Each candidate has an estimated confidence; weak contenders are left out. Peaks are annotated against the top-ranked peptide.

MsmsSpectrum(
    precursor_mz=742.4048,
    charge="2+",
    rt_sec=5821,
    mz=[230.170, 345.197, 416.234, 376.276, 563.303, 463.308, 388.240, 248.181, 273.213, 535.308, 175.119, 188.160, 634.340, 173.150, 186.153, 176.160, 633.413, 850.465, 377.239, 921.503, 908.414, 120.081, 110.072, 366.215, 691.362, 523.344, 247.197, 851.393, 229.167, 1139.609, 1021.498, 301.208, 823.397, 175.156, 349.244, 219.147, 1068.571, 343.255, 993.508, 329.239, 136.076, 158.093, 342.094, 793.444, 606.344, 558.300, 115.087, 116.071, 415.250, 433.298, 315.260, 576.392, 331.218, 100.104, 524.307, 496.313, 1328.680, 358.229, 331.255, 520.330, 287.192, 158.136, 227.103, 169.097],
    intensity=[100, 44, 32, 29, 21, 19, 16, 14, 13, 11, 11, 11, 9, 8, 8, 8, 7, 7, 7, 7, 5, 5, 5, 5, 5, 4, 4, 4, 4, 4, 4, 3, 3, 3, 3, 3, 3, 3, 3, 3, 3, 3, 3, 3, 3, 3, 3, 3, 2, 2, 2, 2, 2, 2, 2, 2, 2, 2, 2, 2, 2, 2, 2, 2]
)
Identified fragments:
y1: 376.276
y2: 463.308
y3: 576.392
y4: 633.413
y5: 793.444
y6: 850.465
y7: 921.503
y8: 1068.571
y9: 1139.609
b1: 345.197
b2: 416.234
b3: 563.303
b4: 634.340
b5: 691.362
b6: 851.393
b7: 908.414
b8: 1021.498
a2: 388.240
a3: 535.308
a4: 606.344
a6: 823.397
a8: 993.508
immonium F: 120.081
cleaved tag: 230.170
Proposed peptide: (tmt)-DAFAGC(cam)GISK(tmt)
Est. probability: 0.99
PTMs: a TMT 6/10/11-plex tag on the N-terminus, carbamidomethylation on C6 and a TMT 6/10/11-plex tag on K10
Precursor mass error: +3.0 ppm
Bonds covered: 9 of 9
Measured neutral mass: 1482.795 Da
Order taken from the database: none

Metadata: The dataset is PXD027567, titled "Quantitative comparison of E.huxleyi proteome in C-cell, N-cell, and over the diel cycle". Taxon: Emiliania huxleyi. Digested with trypsin. Precursors were fragmented using HCD; instrument: Q Exactive HF.